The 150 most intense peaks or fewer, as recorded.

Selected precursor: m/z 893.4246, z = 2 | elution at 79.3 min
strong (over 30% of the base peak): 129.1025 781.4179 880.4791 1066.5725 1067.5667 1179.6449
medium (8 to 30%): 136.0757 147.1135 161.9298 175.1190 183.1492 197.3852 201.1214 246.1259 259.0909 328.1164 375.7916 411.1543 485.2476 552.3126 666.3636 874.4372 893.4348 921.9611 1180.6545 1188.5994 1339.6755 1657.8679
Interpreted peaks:
mz,ion
1066.5725,y8
880.4791,y7
781.4179,y6
1067.5667,y8 isotope
1179.6449,y9
1339.6755,y10
136.0757,immonium Y
175.1190,y1
552.3126,y4
1180.6545,y9 isotope
259.0909,b2
328.1164,b3-H2O
201.1214,internal-VT
Best hit: EESTC[Carbamidomethyl]LWVTQYLTR, probability 0.99
Chemical formula: C78H120N20O26S
Calculated monoisotopic mass: 1784.8403 Da
Explained intensity: 68%
Backbone bonds with an ion: 8 of 13
From protein: Nephrocystin 3-like N-terminal domain-containing protein (ASPBRDRAFT_211648, A0A1L9U3L0)
Residues: 296-309
Species: Aspergillus brasiliensis
Measured neutral mass: 1784.835 Da
Order not fixed by the main ion series: S3-T4, T9-Q10, Y11-T13

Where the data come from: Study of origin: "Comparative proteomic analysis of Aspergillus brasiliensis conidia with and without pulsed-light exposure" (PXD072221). The biological source of the sample is Aspergillus brasiliensis CBS 101740. Sample details: strain: CBS 101740; material: conidia; treatment: pulsed light; dose: 1.24 J/cm2. Digested with trypsin. What were the spectra measured on? Q Exactive HF.